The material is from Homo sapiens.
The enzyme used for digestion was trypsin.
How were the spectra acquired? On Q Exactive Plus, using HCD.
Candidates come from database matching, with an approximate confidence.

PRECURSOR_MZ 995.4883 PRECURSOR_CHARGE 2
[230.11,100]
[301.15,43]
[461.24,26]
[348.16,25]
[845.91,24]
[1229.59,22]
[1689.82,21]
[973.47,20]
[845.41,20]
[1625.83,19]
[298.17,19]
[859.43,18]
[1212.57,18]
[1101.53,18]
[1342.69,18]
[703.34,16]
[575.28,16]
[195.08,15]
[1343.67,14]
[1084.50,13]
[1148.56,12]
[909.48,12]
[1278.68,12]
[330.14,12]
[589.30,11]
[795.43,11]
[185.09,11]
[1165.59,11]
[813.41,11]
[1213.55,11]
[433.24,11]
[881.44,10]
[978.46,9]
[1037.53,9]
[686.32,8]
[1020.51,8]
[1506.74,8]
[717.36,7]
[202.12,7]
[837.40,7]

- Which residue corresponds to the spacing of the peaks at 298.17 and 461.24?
  The spacing of 163.07 matches tyrosine (Y), whose residue mass is 163.06.

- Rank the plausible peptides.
  TQAPSYLQQNGVQNYM[Oxidation]K[Label:2H(4)]
Conf.: 0.99

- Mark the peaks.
    298.17 y2
  461.24 y3
  575.28 y4
  703.34 y5
  859.43 y7
  973.47 y8
  1101.53 y9
  1229.59 y10
  1689.82 y14
  845.41 y14++
  230.11 b2
  301.15 b3
  686.32 y5-NH3
  795.43 y7-CH4SO
  909.48 y8-CH4SO
  1037.53 y9-CH4SO
  1084.50 y9-NH3
  1165.59 y10-CH4SO
  1212.57 y10-NH3
  1278.68 y11-CH4SO
  1625.83 y14-CH4SO
  202.12 a2
  185.09 internal PS
  330.14 internal PSY-H2O
  348.16 internal PSY
  589.30 internal PSYLQ
  717.36 internal PSYLQQ
  845.91 y14++ isotope

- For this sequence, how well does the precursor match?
  Theoretical m/z = 995.4855, thus error = +2.8 ppm.

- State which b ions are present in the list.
  b2 and b3.

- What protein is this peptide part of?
  Cullin-5 (CUL5, Q93034), residues 216 to 232.

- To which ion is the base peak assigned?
  m/z 230.11 is assigned as b2, that is, the first 2 residues (TQ), charge 1+.